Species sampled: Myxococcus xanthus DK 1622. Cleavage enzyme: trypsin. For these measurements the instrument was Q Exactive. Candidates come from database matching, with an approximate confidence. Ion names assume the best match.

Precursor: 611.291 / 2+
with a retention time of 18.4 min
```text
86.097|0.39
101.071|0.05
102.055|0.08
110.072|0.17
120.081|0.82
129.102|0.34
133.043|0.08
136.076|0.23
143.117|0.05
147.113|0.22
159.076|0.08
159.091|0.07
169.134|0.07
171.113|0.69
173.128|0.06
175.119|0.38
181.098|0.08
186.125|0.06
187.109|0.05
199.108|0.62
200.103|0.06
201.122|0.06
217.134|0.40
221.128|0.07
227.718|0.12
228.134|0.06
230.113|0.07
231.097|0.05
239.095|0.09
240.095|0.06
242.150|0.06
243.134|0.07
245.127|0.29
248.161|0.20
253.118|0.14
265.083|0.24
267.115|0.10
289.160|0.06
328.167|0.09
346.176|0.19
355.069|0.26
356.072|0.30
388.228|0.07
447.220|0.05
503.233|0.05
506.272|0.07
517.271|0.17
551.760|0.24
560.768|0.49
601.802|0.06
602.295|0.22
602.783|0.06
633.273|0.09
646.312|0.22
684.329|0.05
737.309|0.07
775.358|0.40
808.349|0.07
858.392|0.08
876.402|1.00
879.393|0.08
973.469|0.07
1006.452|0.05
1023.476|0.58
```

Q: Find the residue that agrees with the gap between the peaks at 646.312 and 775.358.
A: For a gap of 129.046, the match is glutamate (E), with residue mass 129.043.

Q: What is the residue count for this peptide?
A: The peptide has 10 residues.

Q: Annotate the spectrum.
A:
175.119: y1
289.160: y2
388.228: y3
517.271: y4
646.312: y5
775.358: y6
876.402: y7
1023.476: y8
560.768: y9^2
199.108: b2
346.176: b3
447.220: b4
858.392: y7-H2O
1006.452: y8-NH3
503.233: y8-H2O^2
551.760: y9-H2O^2
181.098: b2-H2O
328.167: b3-H2O
171.113: a2
602.295: precursor-H2O^2
602.783: precursor-NH3^2
217.134: internal PF-CO
231.097: internal TE
245.127: internal PF
102.055: imm E
120.081: imm F

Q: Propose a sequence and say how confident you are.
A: {"TPFTEEEVNR": 0.99}

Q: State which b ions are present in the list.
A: b2, b3 and b4.